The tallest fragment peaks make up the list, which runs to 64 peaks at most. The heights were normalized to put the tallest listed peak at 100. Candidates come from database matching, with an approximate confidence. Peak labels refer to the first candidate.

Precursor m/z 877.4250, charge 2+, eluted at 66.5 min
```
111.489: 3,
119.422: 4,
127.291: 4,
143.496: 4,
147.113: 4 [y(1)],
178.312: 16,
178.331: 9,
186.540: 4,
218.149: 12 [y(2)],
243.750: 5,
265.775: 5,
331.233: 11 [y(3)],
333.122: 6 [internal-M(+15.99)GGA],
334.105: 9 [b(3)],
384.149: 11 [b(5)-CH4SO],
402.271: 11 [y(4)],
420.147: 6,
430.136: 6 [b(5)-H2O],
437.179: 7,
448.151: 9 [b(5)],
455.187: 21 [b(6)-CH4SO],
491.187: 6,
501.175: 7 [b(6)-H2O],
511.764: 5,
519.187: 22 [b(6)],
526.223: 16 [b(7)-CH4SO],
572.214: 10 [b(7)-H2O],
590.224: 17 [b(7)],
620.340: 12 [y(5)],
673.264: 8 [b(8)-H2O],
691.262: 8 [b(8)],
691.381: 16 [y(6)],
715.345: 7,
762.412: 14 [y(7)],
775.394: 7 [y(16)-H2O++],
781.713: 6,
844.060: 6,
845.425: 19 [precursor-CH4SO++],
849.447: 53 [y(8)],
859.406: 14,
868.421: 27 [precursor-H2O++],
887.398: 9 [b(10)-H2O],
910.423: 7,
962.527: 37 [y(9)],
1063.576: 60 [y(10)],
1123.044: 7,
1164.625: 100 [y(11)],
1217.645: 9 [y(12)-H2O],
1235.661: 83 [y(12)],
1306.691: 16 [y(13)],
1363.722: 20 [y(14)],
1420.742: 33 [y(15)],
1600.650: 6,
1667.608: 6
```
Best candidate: ADM(+15.99)GGAATTLSAAW(+31.99)AIAK, 0.90
PTMs: oxidation on M3 and dioxidation on W14; Calculated mass: 1752.8352 Da; Intensity explained: 84%; Backbone bonds with an ion: 15 of 17; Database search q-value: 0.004; Measured neutral mass: 1752.835 Da

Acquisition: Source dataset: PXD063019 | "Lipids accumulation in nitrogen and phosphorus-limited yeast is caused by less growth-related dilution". Species listed for the study: Yarrowia lipolytica and Rhodotorula toruloides. Conditions of this sample: strain: IFO0880; material: cells; method: label-free data-dependent acquisition, Orbitrap Fusion Lumos. Peptides were generated by digestion with trypsin. The data were collected using HCD fragmentation.